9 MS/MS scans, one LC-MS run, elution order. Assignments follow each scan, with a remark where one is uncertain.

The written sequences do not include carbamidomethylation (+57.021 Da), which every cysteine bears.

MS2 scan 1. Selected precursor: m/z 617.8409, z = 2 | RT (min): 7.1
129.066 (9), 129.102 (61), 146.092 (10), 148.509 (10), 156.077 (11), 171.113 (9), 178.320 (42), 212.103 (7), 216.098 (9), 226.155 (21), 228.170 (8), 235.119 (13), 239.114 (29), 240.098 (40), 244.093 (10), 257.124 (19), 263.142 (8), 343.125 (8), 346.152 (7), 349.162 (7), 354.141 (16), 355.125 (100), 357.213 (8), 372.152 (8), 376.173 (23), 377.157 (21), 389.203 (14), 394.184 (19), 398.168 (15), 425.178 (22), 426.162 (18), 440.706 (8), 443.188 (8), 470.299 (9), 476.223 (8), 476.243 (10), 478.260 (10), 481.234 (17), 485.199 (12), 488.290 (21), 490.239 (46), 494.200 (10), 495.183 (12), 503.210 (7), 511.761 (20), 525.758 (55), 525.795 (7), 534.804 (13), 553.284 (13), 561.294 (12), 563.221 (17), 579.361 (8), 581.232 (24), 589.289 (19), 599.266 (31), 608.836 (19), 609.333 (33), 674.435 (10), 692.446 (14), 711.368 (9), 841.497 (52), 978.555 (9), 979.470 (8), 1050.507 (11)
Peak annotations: y_2 +LM at 263.142; y_4 +PK at 488.290; y_8 at 841.497; y_9 +H at 978.555; b_2 +QQ at 257.124; b_3 +H at 394.184; b_2-H2O at 239.114; b_2-NH3 at 240.098; b_3-H2O at 376.173; b_3-NH3 at 377.157; b_9-NH3 2+ at 478.260; b_10-NH3 2+ at 534.804; prec-H2O 2+ at 608.836; prec-NH3 2+ at 609.333; int(PGKAPK) at 579.361
Shortlist:
#1 QQHPGKAPKLM (good)

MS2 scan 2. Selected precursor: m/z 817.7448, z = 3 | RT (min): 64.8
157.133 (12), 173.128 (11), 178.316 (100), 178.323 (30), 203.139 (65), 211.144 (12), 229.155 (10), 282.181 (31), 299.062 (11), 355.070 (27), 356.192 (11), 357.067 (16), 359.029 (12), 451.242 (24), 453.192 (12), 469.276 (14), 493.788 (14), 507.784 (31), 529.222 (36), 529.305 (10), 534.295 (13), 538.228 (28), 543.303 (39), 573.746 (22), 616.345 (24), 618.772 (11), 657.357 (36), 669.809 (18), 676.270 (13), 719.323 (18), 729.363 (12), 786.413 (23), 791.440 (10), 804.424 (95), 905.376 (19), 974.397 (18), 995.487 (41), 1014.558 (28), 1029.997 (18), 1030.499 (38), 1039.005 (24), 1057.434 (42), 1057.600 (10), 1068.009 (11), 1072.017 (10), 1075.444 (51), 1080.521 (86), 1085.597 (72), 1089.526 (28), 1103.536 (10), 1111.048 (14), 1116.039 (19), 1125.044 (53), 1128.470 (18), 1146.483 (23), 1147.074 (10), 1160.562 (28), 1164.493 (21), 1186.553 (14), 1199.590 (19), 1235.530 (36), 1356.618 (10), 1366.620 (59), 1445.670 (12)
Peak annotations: y_2 +AL at 203.139; y_13 at 1366.620; b_7 at 657.357; b_8 +F at 804.424; b_9 2+ +P at 451.242; b_10 +L at 1014.558; b_10 2+ at 507.784; b_11 +A at 1085.597; b_11 2+ at 543.303; b_19 2+ at 995.487; b_20 2+ +S at 1039.005; b_21 2+ +T at 1089.526; b_22 2+ +A at 1125.044; b_23 2+ +A at 1160.562; b_4-H2O at 356.192; b_8-H2O at 786.413; b_11-H2O 2+ at 534.295; b_20-H2O 2+ at 1029.997; b_20-NH3 2+ at 1030.499; b_21-H2O 2+ at 1080.521; b_22-H2O 2+ at 1116.039; a_11 at 1057.600; int(PL) at 211.144; int(PLA) at 282.181
Shortlist:
#1 STKGPSVFPLAPCSRSTSESTAAL (good)

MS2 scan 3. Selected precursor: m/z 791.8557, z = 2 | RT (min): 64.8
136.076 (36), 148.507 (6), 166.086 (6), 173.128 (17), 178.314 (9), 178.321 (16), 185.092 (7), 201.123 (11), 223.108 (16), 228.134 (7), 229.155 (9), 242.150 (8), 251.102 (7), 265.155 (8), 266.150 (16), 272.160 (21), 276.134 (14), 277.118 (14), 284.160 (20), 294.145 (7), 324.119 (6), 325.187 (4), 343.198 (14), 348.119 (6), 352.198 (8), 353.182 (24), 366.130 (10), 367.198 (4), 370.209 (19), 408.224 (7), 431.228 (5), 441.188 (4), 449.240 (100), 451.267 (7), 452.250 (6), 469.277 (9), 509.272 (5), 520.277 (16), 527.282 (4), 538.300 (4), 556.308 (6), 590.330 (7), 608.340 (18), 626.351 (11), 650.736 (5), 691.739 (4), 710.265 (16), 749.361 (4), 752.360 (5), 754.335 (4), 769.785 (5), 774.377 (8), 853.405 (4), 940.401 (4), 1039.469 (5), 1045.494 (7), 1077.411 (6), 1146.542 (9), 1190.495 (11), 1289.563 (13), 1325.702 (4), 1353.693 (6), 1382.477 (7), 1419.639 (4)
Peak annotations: y_1 +F at 166.086; y_2 +Q at 294.145; y_9 at 1045.494; y_10 +T at 1146.542; y_13 +SN(deam)A at 1419.639; b_2 +YS at 251.102; b_3 +N(deam) at 366.130; b_10 at 1077.411; b_11 +L at 1190.495; b_12 +V at 1289.563; y_2-H2O at 276.134; y_2-NH3 at 277.118; b_3-H2O at 348.119; a_2 at 223.108; immonium Y at 136.076
Shortlist:
#1 YSN(deam)ATTDEHGLVQF (firm)

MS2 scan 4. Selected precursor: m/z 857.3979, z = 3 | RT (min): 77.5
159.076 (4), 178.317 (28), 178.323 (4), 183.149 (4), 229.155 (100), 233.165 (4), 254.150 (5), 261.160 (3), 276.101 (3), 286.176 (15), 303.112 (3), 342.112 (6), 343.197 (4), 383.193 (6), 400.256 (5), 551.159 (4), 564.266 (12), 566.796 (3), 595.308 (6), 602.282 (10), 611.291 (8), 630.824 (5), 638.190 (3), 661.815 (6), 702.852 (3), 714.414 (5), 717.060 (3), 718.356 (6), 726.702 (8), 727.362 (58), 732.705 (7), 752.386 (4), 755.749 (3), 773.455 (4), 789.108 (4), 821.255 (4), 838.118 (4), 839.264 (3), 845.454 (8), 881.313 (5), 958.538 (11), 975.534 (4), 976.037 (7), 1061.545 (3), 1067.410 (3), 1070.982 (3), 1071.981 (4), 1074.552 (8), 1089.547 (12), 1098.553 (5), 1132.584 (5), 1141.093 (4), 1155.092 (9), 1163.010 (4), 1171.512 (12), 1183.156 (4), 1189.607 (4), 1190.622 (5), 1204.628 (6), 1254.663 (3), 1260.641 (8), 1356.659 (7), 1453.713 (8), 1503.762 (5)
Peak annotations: y_2 +PL at 229.155; y_3 +G at 286.176; y_4 +G at 343.197; y_7 +GDS at 602.282; y_11 at 1067.410; b_9 at 1061.545; b_10 +A at 1132.584; b_10 2+ at 566.796; b_11 +G at 1189.607; b_11 2+ at 595.308; b_12 +A at 1260.641; b_12 2+ at 630.824; b_14 2+ +SG at 702.852; b_15 +V at 1503.762; b_15 2+ at 752.386; b_21 2+ at 1070.982; b_24 2+ +SGG at 1171.512; b_24-NH3 2+ at 1163.010
Shortlist:
#1 TKIKDAMICAGASGVSSCMGDSGGPL (good)

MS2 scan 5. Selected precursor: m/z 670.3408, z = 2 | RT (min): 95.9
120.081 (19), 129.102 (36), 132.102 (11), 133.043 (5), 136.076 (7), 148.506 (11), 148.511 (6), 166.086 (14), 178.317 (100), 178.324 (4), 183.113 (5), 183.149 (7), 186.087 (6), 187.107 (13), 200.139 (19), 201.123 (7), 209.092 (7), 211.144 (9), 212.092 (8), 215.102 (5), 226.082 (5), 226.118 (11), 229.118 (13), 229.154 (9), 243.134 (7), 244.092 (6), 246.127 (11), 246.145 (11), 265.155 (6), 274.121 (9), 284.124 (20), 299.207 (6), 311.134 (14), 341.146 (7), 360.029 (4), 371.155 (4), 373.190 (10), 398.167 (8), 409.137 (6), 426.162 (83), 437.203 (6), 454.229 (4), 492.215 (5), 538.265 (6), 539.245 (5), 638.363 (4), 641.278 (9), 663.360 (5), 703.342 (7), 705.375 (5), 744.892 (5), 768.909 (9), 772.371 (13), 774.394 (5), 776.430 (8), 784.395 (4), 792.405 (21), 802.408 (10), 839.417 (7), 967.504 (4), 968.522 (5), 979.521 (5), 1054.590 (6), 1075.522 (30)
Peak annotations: y_1 +F at 166.086; y_2 +V at 265.155; b_2 +CL at 274.121; b_3 +V at 373.190; b_6 +KGF at 705.375; b_7 +S at 792.405; b_10 +PAD at 1075.522; b_10 2+ at 538.265; b_7-H2O at 774.394; a_1 at 133.043; a_2 at 246.127; immonium F at 120.081
Shortlist:
#1 CLVKGFSPADVF (firm)

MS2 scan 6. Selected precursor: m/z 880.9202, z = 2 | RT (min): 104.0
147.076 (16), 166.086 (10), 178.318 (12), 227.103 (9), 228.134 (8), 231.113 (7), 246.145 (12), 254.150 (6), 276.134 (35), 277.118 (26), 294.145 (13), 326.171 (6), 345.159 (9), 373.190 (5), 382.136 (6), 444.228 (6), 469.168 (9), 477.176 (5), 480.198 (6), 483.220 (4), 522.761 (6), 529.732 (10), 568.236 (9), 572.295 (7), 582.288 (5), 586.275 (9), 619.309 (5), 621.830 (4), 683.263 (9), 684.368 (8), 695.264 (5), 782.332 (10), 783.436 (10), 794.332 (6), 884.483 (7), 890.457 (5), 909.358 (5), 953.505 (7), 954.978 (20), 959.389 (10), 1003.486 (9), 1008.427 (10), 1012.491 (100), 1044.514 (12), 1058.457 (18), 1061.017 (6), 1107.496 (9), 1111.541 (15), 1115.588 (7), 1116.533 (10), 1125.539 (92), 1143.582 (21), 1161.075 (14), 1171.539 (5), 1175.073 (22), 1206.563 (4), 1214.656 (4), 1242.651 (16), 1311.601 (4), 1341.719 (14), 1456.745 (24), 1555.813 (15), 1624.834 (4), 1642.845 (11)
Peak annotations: y_1 +Q at 147.076; y_2 +V at 246.145; b_4 at 477.176; b_9 at 959.389; b_10 +V at 1058.457; b_11 +I at 1171.539; y_2-H2O at 228.134; y_8-NH3 at 884.483
Shortlist:
#1 CSTQPDGNVVIACLVQ (good)

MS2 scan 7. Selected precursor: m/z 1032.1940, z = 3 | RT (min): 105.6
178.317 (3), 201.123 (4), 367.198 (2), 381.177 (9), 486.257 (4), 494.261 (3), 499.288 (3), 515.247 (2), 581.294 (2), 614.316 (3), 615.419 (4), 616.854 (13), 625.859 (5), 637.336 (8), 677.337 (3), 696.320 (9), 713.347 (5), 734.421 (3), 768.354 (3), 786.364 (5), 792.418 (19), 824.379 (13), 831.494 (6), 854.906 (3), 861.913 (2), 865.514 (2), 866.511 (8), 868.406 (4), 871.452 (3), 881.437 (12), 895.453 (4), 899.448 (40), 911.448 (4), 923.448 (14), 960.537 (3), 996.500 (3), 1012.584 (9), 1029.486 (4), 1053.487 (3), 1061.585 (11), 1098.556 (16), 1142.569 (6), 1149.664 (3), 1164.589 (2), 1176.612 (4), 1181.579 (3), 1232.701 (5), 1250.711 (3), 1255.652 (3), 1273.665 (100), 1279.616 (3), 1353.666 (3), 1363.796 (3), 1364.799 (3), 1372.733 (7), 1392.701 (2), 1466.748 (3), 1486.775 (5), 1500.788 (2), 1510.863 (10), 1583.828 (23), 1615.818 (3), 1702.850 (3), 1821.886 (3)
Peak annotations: y_5 at 615.419; y_7 +SE at 831.494; y_8 +E at 960.537; y_9 +T at 1061.585; y_10 +D at 1176.612; y_11 +P at 1273.665; y_11 2+ at 637.336; y_12 +V at 1372.733; y_13 +Q at 1500.788; y_14 +D at 1615.818; y_15 +S at 1702.850; y_20 2+ at 1098.556; b_7 at 786.364; b_8 +I at 899.448; b_9 +P at 996.500; b_11 +PA at 1164.589; b_12 +D at 1279.616; b_13 +L at 1392.701; b_16 2+ +SDQ at 861.913; b_17 +V at 1821.886; b_17 2+ at 911.448; y_11-H2O at 1255.652; b_7-H2O at 768.354; b_8-H2O at 881.437; a_8 at 871.452; int(LS) at 201.123; int(PPAD) at 381.177; int(KEDI) at 486.257; int(PPADL) at 494.261; int(PPADLS) at 581.294
Shortlist:
#1 EGVQKEDIPPADLSDQVPDTESETRILL (good)

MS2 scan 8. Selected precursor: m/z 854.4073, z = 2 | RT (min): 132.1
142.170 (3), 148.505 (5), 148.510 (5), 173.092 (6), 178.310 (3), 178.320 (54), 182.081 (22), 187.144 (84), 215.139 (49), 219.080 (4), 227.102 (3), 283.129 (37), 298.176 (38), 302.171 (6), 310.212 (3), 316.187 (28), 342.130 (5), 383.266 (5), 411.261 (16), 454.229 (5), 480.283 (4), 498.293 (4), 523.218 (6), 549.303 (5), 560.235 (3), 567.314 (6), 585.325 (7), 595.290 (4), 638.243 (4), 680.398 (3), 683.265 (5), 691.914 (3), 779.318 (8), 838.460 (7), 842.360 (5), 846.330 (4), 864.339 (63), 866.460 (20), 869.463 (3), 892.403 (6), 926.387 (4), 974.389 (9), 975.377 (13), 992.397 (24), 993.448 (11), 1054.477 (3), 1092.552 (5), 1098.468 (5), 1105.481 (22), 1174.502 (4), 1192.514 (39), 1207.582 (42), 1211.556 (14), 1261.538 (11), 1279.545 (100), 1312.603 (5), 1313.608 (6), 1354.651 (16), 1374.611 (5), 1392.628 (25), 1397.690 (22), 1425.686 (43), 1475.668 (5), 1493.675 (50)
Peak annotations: y_1 +Y at 182.081; y_2 +T at 283.129; y_5 +D(na)FA at 638.243; y_7 +PE at 864.339; y_8 +Q at 992.397; y_9 +L at 1105.481; y_10 +S at 1192.514; y_11 +S at 1279.545; y_12 +I at 1392.628; y_13 +T at 1493.675; b_2 +TL at 215.139; b_3 +T at 316.187; b_11 at 1207.582; b_12 +F at 1354.651; b_13 +A at 1425.686; y_7-H2O at 846.330; y_8-H2O at 974.389; y_8-NH3 at 975.377; y_10-H2O at 1174.502; y_11-H2O at 1261.538; y_12-H2O at 1374.611; y_13-H2O at 1475.668; b_3-H2O at 298.176; b_4-H2O at 411.261; b_5-H2O at 498.293; b_6-H2O at 585.325; a_2 at 187.144; a_13 at 1397.690; int(AT) at 173.092; int(PE) at 227.102; int(TIS) at 302.171; int(PED(na)FAT) at 683.265
Shortlist:
#1 TLTISSLQPEDFATY with a sodium ion in place of a proton (+21.982 Da) (unlocalised) (good)

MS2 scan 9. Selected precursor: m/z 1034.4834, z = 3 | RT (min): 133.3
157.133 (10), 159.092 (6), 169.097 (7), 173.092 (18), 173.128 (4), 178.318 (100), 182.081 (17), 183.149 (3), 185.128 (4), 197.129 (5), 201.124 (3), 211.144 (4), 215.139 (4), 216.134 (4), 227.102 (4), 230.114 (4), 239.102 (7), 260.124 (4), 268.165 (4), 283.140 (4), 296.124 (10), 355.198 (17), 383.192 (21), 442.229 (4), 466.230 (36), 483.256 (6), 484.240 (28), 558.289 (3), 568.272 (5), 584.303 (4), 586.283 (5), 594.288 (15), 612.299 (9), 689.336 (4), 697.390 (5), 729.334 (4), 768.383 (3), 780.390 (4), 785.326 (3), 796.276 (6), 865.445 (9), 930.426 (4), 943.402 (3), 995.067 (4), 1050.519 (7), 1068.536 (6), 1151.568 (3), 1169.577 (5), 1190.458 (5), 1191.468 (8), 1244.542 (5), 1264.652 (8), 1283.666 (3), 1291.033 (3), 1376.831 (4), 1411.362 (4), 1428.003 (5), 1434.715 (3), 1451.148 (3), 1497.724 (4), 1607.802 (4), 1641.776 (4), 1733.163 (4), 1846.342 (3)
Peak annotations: y_1 +Y at 182.081; y_2 +G at 239.102; y_3 +G at 296.124; y_8 at 785.326; y_10 +TG at 943.402; y_12 +SC at 1190.458; b_11 at 1068.536; b_4-NH3 at 383.192; b_5-H2O at 483.256; b_5-NH3 at 484.240; b_6-NH3 at 612.299; b_11-H2O at 1050.519; int(TGT) at 260.124; y_12 iso1 at 1191.468
Shortlist:
#1 QSALTQPPSASGSLGQSVTISCTGTSSDVGGY with an M+1 precursor (tentative)

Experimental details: Sample organism: Homo sapiens. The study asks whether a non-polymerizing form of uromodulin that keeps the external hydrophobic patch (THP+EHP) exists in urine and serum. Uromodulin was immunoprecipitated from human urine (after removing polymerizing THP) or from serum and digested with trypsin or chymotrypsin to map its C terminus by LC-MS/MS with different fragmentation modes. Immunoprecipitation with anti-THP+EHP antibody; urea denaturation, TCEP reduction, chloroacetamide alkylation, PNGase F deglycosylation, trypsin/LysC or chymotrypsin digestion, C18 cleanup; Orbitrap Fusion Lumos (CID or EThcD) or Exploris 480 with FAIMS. Experimental condition: method: Orbitrap Fusion Lumos, chymotrypsin digest, EThcD. Digest: chymotrypsin. Which fragmentation method? HCD.